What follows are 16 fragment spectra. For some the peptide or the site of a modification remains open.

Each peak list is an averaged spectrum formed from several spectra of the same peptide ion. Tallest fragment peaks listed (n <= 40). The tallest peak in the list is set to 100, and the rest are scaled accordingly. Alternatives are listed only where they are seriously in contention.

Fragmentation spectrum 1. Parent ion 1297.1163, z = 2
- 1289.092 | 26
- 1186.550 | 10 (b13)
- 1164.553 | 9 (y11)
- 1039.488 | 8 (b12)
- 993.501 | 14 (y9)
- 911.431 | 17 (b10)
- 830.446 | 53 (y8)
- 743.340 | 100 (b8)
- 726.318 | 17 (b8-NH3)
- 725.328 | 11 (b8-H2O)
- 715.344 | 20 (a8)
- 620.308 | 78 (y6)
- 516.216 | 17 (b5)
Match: MQQGAGGLPAGAFGEGGNYPLPGSGFR (confidence 0.90)
Modified residues: none | Cleavages seen: 9 of 26 | Order taken from the database: M1-A5, G6-L8, P9-A10, G11-A12, G14-G16, G17-N18, P20-L21, P22-R27

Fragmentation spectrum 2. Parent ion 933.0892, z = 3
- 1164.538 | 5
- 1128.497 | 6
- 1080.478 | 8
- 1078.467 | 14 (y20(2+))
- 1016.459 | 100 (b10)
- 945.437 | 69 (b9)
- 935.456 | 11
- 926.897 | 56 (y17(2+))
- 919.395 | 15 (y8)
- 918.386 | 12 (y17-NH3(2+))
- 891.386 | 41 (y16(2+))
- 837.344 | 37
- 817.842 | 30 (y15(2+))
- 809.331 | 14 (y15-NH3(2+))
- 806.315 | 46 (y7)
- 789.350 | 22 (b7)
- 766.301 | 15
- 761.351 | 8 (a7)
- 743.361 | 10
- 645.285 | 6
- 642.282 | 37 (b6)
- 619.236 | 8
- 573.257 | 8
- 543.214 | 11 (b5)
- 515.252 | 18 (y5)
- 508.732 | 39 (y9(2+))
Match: MAPNEVFGVAFN(deam)GGFNQPIMC(cam)GGEPR (confidence 0.65); alternatively MAPNEVFGVAFNGGFN(deam)QPIMC(cam)GGEPR (confidence 0.15); alternatively MAPNEVFGVAFNGGFNQ(deam)PIMC(cam)GGEPR (confidence 0.05)
The doubt is over which residue is modified.

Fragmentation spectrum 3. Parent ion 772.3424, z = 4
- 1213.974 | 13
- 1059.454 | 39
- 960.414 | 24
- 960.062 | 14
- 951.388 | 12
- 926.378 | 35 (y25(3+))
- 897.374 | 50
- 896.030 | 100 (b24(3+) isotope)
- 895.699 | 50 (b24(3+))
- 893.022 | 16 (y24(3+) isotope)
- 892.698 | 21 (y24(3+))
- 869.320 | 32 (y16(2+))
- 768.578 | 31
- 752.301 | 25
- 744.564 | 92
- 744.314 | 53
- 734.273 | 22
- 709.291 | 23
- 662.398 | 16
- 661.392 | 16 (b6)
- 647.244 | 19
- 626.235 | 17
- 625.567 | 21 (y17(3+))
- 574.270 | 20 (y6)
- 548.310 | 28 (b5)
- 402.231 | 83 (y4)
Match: LPVTHIGDELHHSGWN(deam)SC(cam)SSC(cam)HGDPSAK (confidence 0.90)
Modified residues: deamidation on N16, carbamidomethylation on C18 and carbamidomethylation on C21 | Cleavages seen: 8 of 27 | Order taken from the database: L1-V3, G7-H11, S13-H22, G23-D24, P25-K28

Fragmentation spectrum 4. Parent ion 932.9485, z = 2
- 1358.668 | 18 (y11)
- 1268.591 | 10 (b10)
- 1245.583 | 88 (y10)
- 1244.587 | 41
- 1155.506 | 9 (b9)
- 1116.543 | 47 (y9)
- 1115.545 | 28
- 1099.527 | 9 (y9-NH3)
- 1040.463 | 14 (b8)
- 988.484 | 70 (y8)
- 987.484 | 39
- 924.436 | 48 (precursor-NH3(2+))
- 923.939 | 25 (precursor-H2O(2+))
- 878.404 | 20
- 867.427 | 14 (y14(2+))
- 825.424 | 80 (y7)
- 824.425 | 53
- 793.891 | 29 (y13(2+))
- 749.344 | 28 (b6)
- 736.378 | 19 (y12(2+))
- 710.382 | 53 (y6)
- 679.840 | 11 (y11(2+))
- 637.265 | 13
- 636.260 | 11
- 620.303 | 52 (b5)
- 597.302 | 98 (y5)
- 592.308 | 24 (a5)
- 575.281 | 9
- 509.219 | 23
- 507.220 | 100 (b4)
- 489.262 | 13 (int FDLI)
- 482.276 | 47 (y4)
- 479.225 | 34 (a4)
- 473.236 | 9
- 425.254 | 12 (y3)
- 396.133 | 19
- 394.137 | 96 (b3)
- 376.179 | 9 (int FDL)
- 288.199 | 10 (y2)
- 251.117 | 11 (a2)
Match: MFDLIEQYN(deam)LN(deam)GHIR (confidence 0.95); alternatively MFDLIEQ(deam)YNLN(deam)GHIR (confidence 0.05)
The doubt is over which residue is modified.
Modified residues: deamidation on N9 and deamidation on N11 | Cleavages seen: 13 of 14 | From protein: Sucrose synthase 2 (SUS1, P49036) | Location: 632-646 | Order taken from the database: I14-R15

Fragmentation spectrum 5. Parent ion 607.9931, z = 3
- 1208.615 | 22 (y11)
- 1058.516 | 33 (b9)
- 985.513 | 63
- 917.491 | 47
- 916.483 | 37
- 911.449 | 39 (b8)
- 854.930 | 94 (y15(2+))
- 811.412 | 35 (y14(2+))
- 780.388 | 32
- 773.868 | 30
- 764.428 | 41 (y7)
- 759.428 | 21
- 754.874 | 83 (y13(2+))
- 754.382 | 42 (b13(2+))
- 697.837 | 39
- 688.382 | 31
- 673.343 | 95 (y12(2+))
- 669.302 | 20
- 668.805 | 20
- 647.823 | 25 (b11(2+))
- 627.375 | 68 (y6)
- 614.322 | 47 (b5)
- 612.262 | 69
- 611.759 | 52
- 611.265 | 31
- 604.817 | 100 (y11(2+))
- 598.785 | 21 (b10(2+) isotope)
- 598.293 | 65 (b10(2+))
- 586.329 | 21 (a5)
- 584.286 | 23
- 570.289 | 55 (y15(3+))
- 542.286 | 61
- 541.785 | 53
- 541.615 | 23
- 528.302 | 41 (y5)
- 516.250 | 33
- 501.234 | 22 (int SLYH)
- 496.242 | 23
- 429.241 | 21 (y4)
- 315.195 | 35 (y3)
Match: LSLYHPAEFHVVNPAK (confidence 0.99)
Modified residues: none | Cleavages seen: 11 of 15 | Order taken from the database: P6-E8, P14-K16

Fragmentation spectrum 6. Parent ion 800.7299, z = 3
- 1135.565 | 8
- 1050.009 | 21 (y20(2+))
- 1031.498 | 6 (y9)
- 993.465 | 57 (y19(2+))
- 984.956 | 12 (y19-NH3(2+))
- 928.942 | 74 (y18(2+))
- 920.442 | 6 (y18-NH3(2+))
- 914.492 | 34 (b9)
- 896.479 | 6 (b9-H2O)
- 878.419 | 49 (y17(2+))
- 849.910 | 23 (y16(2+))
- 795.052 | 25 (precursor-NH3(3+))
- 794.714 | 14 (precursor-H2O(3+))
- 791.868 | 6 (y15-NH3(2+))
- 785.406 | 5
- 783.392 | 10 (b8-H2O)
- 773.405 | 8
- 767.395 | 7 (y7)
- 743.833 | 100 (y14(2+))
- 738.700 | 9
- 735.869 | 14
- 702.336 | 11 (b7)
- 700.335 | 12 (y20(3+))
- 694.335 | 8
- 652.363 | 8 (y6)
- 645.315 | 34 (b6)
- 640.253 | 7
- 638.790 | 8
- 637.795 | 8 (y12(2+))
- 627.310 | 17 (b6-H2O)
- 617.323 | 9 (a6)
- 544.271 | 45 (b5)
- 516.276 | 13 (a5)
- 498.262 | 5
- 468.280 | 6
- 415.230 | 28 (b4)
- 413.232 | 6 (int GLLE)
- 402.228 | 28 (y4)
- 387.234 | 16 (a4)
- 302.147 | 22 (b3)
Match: MGLLETGVLPDN(deam)GATYDHIPGTK (confidence 0.99)
Modified residues: deamidation on N12 | Cleavages seen: 11 of 22 | Order taken from the database: M1-L3, V8-L9, P10-D11, N12-A14, T15-Y16, H18-I19, P20-K23

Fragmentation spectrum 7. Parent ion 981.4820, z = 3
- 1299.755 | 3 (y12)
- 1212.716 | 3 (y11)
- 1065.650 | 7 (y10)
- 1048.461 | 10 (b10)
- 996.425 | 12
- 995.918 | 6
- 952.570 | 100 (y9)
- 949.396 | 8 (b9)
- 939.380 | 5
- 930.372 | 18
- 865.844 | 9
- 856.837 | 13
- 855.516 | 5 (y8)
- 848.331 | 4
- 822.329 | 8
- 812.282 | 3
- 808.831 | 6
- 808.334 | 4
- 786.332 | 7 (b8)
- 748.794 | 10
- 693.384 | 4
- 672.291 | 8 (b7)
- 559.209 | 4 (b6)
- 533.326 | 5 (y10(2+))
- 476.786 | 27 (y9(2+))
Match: PADGAM(ox)INYVEGDM(ox)FSFIPPAQTVVLK (confidence 0.90)
Modified residues: oxidation on M6 and oxidation on M14 | Cleavages seen: 10 of 26 | Order taken from the database: P1-M6, E11-F15, P20-K27

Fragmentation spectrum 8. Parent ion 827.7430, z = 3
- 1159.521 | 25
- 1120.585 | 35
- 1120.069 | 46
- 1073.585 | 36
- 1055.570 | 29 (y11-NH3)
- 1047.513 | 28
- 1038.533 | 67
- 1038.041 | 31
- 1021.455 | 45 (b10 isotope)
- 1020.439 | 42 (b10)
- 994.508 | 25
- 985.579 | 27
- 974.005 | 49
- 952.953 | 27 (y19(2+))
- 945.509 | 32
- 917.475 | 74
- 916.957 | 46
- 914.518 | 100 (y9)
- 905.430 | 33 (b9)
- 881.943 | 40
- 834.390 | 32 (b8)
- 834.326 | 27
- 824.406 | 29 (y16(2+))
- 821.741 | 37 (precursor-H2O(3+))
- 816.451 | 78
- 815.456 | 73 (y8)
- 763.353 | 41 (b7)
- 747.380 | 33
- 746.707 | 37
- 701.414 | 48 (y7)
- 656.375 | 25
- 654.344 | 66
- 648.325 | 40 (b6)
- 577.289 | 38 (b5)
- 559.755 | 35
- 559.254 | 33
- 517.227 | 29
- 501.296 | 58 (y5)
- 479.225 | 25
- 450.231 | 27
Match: LSNYVADAADPYESAVNSLPSAVK (confidence 0.90)
Modified residues: none | Cleavages seen: 10 of 23 | Order taken from the database: L1-V5, P11-A15, S18-L19, P20-K24

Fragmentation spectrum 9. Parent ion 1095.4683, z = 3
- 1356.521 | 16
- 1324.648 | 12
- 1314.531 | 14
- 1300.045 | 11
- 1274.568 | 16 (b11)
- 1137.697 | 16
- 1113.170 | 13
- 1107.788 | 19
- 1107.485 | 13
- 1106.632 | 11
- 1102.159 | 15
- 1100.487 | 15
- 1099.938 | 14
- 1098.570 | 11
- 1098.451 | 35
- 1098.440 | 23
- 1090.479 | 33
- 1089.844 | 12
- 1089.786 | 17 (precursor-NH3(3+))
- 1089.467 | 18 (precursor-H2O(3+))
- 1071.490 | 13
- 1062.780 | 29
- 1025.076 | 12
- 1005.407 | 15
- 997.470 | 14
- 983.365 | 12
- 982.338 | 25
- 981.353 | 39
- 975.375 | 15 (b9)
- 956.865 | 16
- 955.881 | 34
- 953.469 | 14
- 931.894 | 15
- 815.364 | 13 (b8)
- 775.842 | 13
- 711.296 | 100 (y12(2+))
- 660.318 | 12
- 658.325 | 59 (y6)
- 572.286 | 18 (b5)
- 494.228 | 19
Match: LSEEIDAGC(cam)IWVN(deam)C(cam)SQPC(cam)FC(cam)QAPWGGNK (confidence 0.40); alternatively LSEEIDAGC(cam)IWVNC(cam)SQ(deam)PC(cam)FC(cam)QAPWGGNK (confidence 0.20)
The doubt is over which residue is modified.

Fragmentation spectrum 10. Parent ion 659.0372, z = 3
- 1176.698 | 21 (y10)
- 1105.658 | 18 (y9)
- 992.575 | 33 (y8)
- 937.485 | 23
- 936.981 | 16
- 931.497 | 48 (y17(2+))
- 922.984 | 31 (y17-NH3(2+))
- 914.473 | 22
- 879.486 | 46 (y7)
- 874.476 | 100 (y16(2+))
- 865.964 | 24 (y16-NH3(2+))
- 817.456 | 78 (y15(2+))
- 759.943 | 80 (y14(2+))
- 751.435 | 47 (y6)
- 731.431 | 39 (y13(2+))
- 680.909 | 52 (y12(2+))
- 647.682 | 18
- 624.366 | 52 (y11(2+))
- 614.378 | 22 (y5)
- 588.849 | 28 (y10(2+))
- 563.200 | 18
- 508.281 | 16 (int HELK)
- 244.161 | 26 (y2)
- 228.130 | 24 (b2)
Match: LNNN(deam)GTLAALLQHELKPK (confidence 0.98)
Modified residues: deamidation on N4 | Cleavages seen: 14 of 17 | Order taken from the database: E14-K16, P17-K18

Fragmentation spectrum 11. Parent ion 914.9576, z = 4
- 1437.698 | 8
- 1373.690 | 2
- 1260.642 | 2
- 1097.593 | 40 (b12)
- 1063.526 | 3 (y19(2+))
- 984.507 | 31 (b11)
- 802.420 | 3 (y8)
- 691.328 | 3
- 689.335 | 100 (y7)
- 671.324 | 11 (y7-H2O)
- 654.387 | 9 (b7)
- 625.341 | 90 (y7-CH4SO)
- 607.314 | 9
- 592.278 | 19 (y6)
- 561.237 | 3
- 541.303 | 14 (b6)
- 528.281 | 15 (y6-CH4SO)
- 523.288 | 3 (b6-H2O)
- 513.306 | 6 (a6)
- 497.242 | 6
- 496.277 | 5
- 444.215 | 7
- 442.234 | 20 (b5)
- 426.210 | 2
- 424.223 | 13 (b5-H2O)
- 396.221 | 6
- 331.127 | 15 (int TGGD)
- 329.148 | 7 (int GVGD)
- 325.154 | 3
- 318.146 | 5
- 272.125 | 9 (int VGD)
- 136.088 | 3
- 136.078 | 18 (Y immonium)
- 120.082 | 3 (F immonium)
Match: LGVGDVITGGDLYATVFENTLM(ox)QHHVALPPGSM(ox)GK (confidence 0.90)
Modified residues: oxidation on M22 and oxidation on M33 | Cleavages seen: 9 of 34 | From protein: V-type proton ATPase catalytic subunit A (P49087) | Location: 81-115 | Order taken from the database: L1-D5, T8-D11, Y13-V16, F17-A27, P30-K35

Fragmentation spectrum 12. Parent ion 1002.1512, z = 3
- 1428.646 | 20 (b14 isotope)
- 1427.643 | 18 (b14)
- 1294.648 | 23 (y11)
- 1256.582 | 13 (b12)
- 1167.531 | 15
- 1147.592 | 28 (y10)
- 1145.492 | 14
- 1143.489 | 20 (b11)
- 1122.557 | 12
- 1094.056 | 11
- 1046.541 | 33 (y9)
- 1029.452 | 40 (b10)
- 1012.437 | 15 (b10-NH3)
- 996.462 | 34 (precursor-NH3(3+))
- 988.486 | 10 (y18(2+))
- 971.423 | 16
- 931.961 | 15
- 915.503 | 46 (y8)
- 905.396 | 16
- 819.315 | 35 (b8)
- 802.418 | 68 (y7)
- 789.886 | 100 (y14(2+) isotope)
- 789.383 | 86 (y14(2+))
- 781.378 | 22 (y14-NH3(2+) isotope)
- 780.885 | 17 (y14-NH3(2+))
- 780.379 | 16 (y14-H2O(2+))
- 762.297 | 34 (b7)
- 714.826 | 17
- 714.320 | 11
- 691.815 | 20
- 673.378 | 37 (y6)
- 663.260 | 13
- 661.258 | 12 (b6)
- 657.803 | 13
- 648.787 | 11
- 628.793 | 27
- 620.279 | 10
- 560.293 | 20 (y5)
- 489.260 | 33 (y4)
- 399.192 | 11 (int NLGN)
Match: LM(ox)N(deam)GNNTGPINLGNPGEFTMLELAENVK (confidence 0.65); alternatively LM(ox)NGNN(deam)TGPINLGNPGEFTMLELAENVK (confidence 0.20); alternatively LM(ox)NGN(deam)NTGPINLGNPGEFTMLELAENVK (confidence 0.15)
The doubt is over which residue is modified.

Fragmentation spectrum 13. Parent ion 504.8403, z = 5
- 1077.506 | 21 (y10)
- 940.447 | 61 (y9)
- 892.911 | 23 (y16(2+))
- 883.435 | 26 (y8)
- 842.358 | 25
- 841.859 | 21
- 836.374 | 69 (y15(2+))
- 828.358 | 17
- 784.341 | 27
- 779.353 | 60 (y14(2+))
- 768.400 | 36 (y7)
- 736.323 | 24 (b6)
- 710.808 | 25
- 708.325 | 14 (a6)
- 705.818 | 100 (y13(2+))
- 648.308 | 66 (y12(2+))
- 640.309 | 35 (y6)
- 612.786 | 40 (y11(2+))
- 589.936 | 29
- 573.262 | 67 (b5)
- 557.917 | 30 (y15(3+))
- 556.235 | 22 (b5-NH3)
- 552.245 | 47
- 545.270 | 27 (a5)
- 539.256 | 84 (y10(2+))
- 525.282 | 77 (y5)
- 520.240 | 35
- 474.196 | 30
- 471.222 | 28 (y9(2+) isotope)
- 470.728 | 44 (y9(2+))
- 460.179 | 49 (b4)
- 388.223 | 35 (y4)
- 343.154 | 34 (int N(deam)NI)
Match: MVN(deam)NIYLNFDAFHGDKDHGGVR (confidence 0.60); alternatively MVNN(deam)IYLNFDAFHGDKDHGGVR (confidence 0.35)
The doubt is over which residue is modified.

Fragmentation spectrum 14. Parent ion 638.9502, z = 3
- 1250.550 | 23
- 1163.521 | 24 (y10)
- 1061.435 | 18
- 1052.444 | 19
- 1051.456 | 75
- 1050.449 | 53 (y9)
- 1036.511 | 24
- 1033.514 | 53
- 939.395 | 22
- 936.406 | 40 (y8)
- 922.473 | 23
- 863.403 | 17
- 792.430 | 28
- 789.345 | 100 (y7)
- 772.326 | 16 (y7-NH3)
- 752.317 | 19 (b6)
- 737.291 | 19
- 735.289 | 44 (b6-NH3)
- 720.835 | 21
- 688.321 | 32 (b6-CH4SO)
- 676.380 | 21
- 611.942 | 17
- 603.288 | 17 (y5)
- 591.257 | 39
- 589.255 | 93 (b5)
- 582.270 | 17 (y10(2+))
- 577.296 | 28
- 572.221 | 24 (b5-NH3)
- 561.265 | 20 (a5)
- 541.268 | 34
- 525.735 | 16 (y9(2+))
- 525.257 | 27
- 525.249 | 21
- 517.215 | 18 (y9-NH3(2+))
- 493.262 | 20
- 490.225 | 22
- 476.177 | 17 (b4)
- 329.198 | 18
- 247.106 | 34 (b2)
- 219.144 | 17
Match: M(ox)VN(deam)NIYLNM(ox)DAFHGDK (confidence 0.60); alternatively M(ox)VNN(deam)IYLNM(ox)DAFHGDK (confidence 0.35)
The doubt is over which residue is modified.

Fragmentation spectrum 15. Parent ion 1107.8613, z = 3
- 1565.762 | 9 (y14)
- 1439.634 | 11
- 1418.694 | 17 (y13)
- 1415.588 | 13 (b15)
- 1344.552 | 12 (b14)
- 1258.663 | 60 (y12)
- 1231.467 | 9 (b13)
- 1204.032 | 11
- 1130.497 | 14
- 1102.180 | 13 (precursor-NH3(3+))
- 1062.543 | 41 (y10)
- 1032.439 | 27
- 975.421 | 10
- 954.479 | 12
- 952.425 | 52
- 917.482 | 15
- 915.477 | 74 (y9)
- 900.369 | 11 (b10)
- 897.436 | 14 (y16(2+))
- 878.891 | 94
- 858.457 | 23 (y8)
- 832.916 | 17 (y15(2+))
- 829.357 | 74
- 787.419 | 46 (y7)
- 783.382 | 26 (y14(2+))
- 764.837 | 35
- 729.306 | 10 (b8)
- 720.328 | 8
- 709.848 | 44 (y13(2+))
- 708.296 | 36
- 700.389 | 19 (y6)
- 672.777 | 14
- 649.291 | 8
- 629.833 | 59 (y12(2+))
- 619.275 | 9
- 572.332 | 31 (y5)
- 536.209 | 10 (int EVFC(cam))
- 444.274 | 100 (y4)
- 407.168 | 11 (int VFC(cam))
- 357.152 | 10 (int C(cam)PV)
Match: NLAGGSNDGNSDELALEVFC(cam)PVFGASQQPISK (confidence 0.99)
Modified residues: carbamidomethylation on C20 | Cleavages seen: 17 of 31 | Order taken from the database: N1-D8, G9-N10, S11-E13, P21-V22, P29-K32

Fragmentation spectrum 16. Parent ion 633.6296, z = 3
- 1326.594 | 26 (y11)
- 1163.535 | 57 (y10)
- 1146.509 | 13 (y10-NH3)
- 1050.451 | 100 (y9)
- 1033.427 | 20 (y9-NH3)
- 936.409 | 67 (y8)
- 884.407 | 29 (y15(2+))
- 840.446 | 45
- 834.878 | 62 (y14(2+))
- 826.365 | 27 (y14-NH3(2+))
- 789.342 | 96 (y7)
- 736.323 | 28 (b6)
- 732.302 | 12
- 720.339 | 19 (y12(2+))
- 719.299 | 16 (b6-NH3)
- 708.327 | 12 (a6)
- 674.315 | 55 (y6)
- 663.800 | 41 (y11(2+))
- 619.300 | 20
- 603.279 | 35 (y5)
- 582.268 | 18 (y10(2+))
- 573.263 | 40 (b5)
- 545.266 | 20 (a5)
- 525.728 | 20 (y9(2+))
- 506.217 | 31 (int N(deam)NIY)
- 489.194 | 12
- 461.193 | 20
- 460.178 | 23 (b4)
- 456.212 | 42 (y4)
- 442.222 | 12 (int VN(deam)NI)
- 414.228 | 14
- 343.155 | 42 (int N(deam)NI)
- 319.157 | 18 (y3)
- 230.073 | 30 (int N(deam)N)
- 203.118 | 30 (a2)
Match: MVN(deam)NIYLNFDAFHGDK (confidence 0.55); alternatively MVNN(deam)IYLNFDAFHGDK (confidence 0.40)
The doubt is over which residue is modified.

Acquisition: The sample under study is from Zea mays. The method of fragmentation was CID.